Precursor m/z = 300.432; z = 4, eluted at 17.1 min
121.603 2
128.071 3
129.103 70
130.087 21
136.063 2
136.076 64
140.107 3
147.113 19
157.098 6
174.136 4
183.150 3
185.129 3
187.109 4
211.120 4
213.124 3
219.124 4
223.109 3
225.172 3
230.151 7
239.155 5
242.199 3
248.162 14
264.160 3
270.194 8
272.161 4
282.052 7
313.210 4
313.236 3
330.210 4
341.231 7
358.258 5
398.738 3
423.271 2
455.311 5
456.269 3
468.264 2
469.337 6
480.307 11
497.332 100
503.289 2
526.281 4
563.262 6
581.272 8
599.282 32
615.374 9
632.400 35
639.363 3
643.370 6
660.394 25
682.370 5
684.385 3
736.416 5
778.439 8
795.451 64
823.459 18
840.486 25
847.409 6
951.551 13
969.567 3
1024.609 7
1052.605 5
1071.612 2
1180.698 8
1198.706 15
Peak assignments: 129.10 [y1-H2O] | 130.09 [y1-NH3] | 136.08 [immonium Y] | 147.11 [y1] | 185.13 [int(LA)] | 230.15 [y2-H2O] | 242.20 [a2] | 248.16 [y2] | 270.19 [b2] | 313.24 [a3] | 341.23 [b3] | 469.34 [a4] | 480.31 [b4-NH3] | 497.33 [b4] | 632.40 [a5] | 643.37 [b5-NH3] | 660.39 [b5] | 823.46 [b6] | 951.55 [b7] | 1024.61 [a8] | 1052.61 [b8] | 1198.71 [parent]
Best candidate: RLARYYKTK (almost certain, 99%)
Elemental formula: C55H91N17O13
Calculated monoisotopic mass: 1197.6982 Da
Matched intensity: 62%
Neutral mass: 1197.699 Da
Order taken from the database: R1-L2

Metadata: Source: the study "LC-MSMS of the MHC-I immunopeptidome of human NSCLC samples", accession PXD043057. The biological source of the sample is Homo sapiens. Conditions of this sample: material: lung tumor tissue; clinical group: non-small cell lung carcinoma; extract: MHC class I immunoprecipitation (W6/32), eluted peptides. The samples were not digested with a protease. Recorded on orbitrap.